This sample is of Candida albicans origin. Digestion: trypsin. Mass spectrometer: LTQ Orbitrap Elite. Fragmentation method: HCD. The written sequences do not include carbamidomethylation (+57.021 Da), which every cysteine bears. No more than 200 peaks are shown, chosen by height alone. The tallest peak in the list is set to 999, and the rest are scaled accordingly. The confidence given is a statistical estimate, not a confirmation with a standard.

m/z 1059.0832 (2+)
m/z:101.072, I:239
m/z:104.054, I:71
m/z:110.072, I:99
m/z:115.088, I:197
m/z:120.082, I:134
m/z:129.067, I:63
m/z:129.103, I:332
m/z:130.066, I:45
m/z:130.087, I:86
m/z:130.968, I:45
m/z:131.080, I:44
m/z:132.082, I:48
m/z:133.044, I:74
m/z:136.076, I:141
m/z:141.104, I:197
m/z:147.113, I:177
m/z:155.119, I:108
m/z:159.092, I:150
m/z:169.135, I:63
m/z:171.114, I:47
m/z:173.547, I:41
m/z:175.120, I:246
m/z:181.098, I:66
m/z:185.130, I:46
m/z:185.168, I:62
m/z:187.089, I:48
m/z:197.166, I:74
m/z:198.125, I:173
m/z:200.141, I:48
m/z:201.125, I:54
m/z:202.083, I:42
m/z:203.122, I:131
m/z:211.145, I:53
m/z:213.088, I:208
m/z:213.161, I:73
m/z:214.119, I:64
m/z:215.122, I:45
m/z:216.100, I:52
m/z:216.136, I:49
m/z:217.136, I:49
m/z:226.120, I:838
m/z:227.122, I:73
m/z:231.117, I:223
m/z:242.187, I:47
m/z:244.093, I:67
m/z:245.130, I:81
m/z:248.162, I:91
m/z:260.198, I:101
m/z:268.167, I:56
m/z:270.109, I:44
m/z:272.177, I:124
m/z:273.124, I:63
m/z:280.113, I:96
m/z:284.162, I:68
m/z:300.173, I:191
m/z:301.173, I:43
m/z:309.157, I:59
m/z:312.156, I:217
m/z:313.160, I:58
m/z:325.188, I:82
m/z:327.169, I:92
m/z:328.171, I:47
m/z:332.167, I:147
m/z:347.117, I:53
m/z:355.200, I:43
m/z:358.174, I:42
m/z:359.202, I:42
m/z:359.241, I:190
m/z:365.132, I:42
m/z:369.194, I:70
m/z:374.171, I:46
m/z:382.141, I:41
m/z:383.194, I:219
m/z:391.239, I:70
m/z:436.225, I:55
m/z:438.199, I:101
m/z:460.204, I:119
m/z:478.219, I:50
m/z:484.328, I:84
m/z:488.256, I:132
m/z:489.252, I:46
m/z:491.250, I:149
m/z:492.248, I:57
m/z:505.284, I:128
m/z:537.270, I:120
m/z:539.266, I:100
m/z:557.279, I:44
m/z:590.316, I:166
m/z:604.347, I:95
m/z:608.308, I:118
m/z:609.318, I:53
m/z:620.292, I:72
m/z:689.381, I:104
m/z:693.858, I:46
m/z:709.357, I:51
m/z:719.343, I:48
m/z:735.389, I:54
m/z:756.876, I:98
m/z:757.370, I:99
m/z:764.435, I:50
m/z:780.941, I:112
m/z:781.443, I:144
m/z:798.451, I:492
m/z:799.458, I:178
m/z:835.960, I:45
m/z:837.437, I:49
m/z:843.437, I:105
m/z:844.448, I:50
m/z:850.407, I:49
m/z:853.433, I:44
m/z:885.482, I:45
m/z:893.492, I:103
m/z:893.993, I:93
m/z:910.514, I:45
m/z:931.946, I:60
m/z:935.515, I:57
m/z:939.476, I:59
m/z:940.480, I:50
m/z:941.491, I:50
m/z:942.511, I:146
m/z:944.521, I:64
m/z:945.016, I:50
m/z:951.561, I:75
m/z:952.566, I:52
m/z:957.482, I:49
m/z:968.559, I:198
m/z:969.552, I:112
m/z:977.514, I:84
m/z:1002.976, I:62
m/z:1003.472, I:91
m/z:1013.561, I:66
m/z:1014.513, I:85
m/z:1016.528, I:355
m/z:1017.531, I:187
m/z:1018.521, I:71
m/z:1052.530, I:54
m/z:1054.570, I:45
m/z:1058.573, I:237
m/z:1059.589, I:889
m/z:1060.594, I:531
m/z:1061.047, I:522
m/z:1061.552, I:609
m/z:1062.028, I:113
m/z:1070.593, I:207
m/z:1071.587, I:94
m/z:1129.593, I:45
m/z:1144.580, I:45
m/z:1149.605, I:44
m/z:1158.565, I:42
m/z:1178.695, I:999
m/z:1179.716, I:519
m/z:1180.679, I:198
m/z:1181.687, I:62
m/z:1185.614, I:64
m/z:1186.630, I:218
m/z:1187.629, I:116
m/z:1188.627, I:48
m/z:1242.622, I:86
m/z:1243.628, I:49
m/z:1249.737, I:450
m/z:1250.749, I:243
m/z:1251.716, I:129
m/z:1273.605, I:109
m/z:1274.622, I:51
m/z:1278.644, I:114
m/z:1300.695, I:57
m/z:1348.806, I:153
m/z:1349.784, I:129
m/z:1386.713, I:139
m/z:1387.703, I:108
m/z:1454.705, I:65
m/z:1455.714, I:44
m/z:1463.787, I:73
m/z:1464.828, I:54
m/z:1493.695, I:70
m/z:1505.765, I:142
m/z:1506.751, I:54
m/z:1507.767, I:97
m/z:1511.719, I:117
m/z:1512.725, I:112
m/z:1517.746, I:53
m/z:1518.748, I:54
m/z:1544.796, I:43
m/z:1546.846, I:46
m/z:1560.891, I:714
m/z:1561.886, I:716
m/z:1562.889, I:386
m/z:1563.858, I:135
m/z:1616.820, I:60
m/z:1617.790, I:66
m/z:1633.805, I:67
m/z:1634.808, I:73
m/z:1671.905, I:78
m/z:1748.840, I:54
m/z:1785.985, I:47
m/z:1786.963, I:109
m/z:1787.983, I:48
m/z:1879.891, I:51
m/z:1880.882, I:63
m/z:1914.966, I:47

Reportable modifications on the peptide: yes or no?
Nope.

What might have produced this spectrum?
VMTPQPDVAPIGLPVQDALR - confident

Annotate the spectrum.
1178.70 y11; 1561.89 y15 13C; 1560.89 y15; 798.45 y7; 1249.74 y12; 1562.89 y15 13C2; 175.12 y1; 1250.75 y12 13C; 101.07 imm. Q; 231.12 b2; 383.19 internal PDVA; 312.16 internal PDV; 968.56 y9; 359.24 y3; 799.46 y7 13C; 1348.81 y13; 332.17 b3; 781.44 y15^2 13C; 203.12 a2; 537.27 internal PQPDV; 608.31 internal PQPDVA; 780.94 y15^2; 893.49 y17^2; 438.20 internal PQPD; 539.27 b5-H2O; 893.99 y17^2 13C; 327.17 internal TPQ; 325.19 internal PVQ; 1671.91 y16-NH3; 104.05 imm. M; 1018.52 b10-H2O; 309.16 internal TPQ-H2O; 939.48 b9; 313.16 internal PDV 13C; 935.52 y18-NH3^2; 268.17 internal VAP; 941.49 b9 13C2; 940.48 b9 13C; 850.41 b8-H2O; 1785.99 y17; 328.17 internal TPQ 13C; 835.96 y16-H2O^2; 557.28 b5; 1149.61 b11

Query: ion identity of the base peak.
Assignment for m/z 1178.695: y11, i.e. the last 11 residues (PIGLPVQDALR), charge 1+.

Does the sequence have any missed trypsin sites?
No missed cleavages.